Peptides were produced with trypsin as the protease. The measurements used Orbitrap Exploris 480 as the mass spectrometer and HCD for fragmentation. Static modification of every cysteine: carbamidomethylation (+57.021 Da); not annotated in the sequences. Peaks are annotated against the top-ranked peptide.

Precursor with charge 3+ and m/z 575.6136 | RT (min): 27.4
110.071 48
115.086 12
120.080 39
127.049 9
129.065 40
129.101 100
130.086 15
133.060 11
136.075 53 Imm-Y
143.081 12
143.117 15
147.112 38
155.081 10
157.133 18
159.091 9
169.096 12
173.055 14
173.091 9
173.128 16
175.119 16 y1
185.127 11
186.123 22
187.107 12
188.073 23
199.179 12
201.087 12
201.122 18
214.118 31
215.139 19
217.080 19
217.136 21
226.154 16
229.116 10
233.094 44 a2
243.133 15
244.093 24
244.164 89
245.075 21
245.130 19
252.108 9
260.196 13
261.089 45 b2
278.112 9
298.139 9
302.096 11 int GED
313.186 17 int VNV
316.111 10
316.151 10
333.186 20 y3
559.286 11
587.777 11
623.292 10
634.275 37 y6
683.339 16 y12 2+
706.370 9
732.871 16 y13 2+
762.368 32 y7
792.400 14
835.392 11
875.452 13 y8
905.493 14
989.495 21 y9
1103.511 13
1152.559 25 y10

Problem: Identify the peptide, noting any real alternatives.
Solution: MEVNVYNIKGEDTGR
Match confidence: very high, 99%

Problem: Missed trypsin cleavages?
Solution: Count: 1. Location: after K9.

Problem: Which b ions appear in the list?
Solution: b2.